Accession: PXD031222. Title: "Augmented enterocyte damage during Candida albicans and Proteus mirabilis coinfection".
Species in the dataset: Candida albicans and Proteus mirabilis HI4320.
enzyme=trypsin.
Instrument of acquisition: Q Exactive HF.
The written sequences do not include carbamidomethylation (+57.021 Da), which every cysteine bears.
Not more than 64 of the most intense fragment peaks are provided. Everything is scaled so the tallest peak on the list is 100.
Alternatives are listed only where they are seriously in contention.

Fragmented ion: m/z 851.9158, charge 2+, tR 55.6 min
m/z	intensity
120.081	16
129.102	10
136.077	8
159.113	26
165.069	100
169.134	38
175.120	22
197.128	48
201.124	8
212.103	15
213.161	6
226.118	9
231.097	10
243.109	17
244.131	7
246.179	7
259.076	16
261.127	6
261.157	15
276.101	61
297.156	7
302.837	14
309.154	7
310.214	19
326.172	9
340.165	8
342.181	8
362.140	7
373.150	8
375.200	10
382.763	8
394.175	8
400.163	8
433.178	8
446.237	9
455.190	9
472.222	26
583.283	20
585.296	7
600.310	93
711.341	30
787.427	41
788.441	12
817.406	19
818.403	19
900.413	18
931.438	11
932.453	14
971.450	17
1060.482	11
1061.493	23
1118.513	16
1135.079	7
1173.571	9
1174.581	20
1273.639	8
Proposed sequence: M[Oxidation]QPVIFAGDQPGANNK [99%]
PTMs: oxidation on M1
Matched intensity: 45%
Bonds covered: 10 of 15
Source protein: Class B acid phosphatase (aphA, B4ET41)
Protein positions: 162-177
Protein's organism: Proteus mirabilis
Neutral mass: 1701.817 Da
Order taken from the database: M1-Q2, G8-Q10, P11-G12, N15-K16
Explained peaks: 120.081 Imm-F, 129.102 y1-H2O, 212.103 b2-CH4SO, 226.118 PGA internal, 243.109 GAN internal, 244.131 y2-NH3, 259.076 b2-NH3, 261.157 y2, 276.101 b2, 309.154 b3-CH4SO, 310.214 PVI internal, 373.150 b3, 375.200 y3, 446.237 y4, 455.190 b4-NH3, 472.222 b4, 583.283 y6-NH3, 585.296 b5, 600.310 y6, 711.341 y7-NH3, 900.413 y9, 971.450 y10, 1118.513 y11